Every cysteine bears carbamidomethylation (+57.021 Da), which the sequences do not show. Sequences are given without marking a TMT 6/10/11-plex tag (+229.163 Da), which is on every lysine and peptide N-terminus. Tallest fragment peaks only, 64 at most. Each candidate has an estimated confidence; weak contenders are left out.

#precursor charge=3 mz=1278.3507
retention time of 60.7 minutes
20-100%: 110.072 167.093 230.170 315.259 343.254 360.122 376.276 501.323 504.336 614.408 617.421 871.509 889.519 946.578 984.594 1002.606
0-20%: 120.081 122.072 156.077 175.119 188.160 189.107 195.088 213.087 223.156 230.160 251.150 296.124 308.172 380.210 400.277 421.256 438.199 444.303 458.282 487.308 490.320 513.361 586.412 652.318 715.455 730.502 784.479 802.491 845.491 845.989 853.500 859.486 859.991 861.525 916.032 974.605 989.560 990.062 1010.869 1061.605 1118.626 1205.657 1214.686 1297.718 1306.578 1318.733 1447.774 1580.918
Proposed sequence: LTGLTSSIPDM(+15.99)ILGHLFSQEELSGN(+0.98)SELIQK
Reliability: strong
Modified residues: oxidation on M11 and deamidation on N25 | Elemental formula: C163[13C]8H280N38[15N]2O56S | Backbone bonds with an ion: 19 of 30 | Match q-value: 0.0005 | Taxon: Mus musculus | Observed mass: 3832.030 Da | Order taken from the database: P9-D10, M11-E20, S26-E27
Ions assigned:
- imm(H), 110.072
- imm(F), 120.081
- internal GH-CO, 167.093
- internal GH, 195.088
- internal PD, 213.087
- internal HL-CO, 223.156
- intact tag, 230.170
- internal HL, 251.150
- internal LGH, 308.172
- a1, 315.259
- b1, 343.254
- internal PDM(+15.99), 360.122
- y1, 376.276
- internal ILGH, 421.256
- b2, 444.303
- y2-NH3, 487.308
- b3, 501.323
- y2, 504.336
- a4, 586.412
- b4, 614.408
- y3, 617.421
- b5, 715.455
- y4, 730.502
- b6-H2O, 784.479
- b6, 802.491
- a7, 861.525
- b7-H2O, 871.509
- b7, 889.519
- y6, 946.578
- a8, 974.605
- b8-H2O, 984.594
- b8, 1002.606
- y7, 1061.605
- y8, 1118.626
- y9, 1205.657
- b10, 1214.686
- b11-CH4SO, 1297.718
- y10, 1318.733
- y11, 1447.774
- b14-CH4SO, 1580.918

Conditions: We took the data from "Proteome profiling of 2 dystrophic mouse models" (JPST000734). The sample was obtained from Mus musculus. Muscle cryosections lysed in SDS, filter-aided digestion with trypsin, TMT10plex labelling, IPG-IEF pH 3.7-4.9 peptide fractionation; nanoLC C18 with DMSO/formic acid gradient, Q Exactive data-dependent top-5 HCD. Sample details: strain: C57BL/6 background; material: tibialis anterior muscle; health: mixed: healthy and Duchenne muscular dystrophy models; time: 80 weeks of age; multiplexed genotypes: wild type, mdx, mdx52 (3 mice each); fraction: IEF fraction 22. Proteins were cut into peptides with trypsin. MS2 spectra: HCD, acquired on Q Exactive.